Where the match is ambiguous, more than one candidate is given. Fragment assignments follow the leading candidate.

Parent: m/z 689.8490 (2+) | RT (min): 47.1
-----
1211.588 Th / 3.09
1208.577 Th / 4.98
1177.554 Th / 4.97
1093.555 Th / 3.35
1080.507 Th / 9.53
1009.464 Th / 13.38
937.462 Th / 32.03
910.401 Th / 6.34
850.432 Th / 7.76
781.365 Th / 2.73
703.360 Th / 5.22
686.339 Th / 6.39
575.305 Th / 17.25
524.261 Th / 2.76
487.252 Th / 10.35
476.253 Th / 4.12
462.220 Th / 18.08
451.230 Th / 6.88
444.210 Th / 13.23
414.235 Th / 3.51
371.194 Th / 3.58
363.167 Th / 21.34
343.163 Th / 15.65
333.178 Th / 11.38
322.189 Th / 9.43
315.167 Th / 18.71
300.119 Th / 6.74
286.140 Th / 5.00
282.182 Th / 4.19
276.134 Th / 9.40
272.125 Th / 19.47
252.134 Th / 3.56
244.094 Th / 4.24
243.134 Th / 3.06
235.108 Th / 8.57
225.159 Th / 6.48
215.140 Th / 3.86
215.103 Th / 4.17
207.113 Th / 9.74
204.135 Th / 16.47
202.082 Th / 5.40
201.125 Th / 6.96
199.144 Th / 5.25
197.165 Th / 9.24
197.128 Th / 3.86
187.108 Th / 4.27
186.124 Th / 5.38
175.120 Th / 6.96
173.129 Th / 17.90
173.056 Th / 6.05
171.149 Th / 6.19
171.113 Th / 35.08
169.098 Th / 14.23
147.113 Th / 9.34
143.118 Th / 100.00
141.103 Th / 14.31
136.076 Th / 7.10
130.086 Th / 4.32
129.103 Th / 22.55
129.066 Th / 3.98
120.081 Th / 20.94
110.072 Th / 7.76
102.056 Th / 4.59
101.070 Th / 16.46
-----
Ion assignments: a2 143.118; b2 171.113; y8 937.462; y1-H2O 129.103; int SFQ 363.167; immonium F 120.081; int VDG 272.125; y3-H2O 315.167; y4 462.220; y5 575.305; y2 204.135; immonium Q 101.070; b4 343.163; y4-H2O 444.210; y3 333.178; int SF-CO 207.113; int FQ 276.134; y1 147.113; int SF 235.108; y7 850.432; y6-NH3 686.339; int DG 173.056; y2-H2O 186.124; y6 703.360; b3 286.140; y11 1208.577; immonium E 102.056; y1-NH3 130.086; y2-NH3 187.108; int VD 215.103; int SFQI 476.253; int IE-CO 215.140; int QIE 371.194; y10 1093.555; int IE 243.134
Proposed sequence: AVDGVSFQIEEGK [confident]
Calculated monoisotopic mass: 1377.6776 Da
Precursor error: +4.2 ppm
Bond coverage: 11 of 12
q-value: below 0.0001
Protein: ABC transporter domain-containing protein (HMPREF9195_01698, A0AA87NQH4)
Observed mass: 1377.683 Da
Residues whose order the peaks leave open: A1-V2

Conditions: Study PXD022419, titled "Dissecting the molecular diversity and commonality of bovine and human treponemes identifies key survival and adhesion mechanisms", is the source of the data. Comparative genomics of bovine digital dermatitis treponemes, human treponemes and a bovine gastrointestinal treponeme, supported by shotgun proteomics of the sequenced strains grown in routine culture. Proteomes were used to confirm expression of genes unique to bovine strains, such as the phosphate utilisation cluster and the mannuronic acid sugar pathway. The sample: material: cell pellet. Protein digestion was performed with trypsin. Mass spectrometer: Q Exactive.